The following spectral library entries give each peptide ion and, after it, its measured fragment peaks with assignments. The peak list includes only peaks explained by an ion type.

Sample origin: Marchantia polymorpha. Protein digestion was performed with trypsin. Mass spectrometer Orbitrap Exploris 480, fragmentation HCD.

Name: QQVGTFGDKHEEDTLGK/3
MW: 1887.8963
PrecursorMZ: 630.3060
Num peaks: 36
120.081 20 imm(F)
129.102 95 y(1)-H2O
130.086 33 y(1)-NH3
143.118 83 internal LG-CO
147.113 53 y(1)
159.076 10 internal GT
171.113 45 internal LG
186.124 17 y(2)-H2O
187.107 24 y(2)-NH3
204.134 100 y(2)
239.114 39 b(2)-H2O
240.098 82 b(2)-NH3
257.124 21 b(2)
258.145 9 y(5)-H2O^2
317.218 16 y(3)
338.182 15 b(3)-H2O
339.166 11 b(3)-NH3
418.266 26 y(4)
464.720 33 y(8)^2
528.768 21 y(9)^2
533.294 11 y(5)
614.792 23 y(11)^2
624.301 42 prec-H2O^3
624.635 55 prec-NH3^3
662.334 16 y(6)
688.328 41 y(12)^2
738.853 11 y(13)^2
739.351 15 y(13)^2 isotope
758.354 21 y(14)-H2O^2
767.361 64 y(14)^2
791.378 28 y(7)
815.367 29 b(8)-H2O
816.894 38 y(15)^2
928.434 44 y(8)
943.464 9 b(9)-H2O
1228.583 12 y(11)
Confidence: firm, 99%

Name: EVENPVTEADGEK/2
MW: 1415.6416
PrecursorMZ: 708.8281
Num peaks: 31
129.102 8 y(1)-H2O
130.086 4 y(1)-NH3
147.112 10 y(1)
169.133 17 internal PV-CO
197.128 8 internal PV
201.123 86 a(2)
211.107 22 b(2)-H2O
216.097 5 internal EN-CO
226.082 19 internal EN-H2O
229.118 26 b(2)
231.097 5 internal TE
244.092 17 internal EN
330.162 6 a(3)
333.175 18 y(3)
340.149 10 b(3)-H2O
358.160 10 b(3)
448.203 11 y(4)
454.192 4 b(4)-H2O
464.224 4 y(9)-H2O^2
473.229 17 y(9)^2
519.240 20 y(5)
613.281 11 internal PVTEAD
648.281 16 y(6)
731.318 4 y(7)-H2O
749.329 62 y(7)
848.397 18 y(8)
927.439 6 y(9)-H2O
945.451 100 y(9)
1059.494 21 y(10)
1170.523 6 y(11)-H2O
1188.534 17 y(11)
Confidence: firm, 99%

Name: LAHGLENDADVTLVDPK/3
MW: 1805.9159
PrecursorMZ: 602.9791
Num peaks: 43
129.102 17 y(1)-H2O
147.113 12 y(1)
159.076 4 internal DA-CO
173.129 5 internal VT-CO
187.071 4 internal DA
187.108 9 internal DV-CO
187.144 11 internal TL-CO
201.123 5 internal VT
209.103 3 internal AH
215.102 4 internal DV
215.139 9 internal TL
226.155 10 y(2)-H2O
230.077 3 internal ND
244.165 100 y(2)
298.139 4 internal DVT-H2O
302.098 3 internal DAD
316.150 4 internal DVT
322.187 11 b(3)
359.192 10 y(3)
379.208 5 b(4)
417.193 6 b(8)-NH3^2
425.706 14 b(8)^2
429.234 6 internal DVTL
437.213 3 internal HGLE
458.260 9 y(4)
464.298 3 a(5)
492.291 7 b(5)
510.229 3 b(10)-NH3^2
518.738 5 b(10)^2
571.346 11 y(5)
621.334 15 b(6)
672.392 37 y(6)
707.387 4 a(7)
735.377 7 b(7)
771.459 8 y(7)
832.395 3 b(8)-H2O
833.384 3 b(8)-NH3
850.404 22 b(8)
886.487 11 y(8)
921.444 4 b(9)
1019.448 3 b(10)-NH3
1036.467 27 b(10)
1218.575 3 b(12)-H2O
Confidence: firm, 99%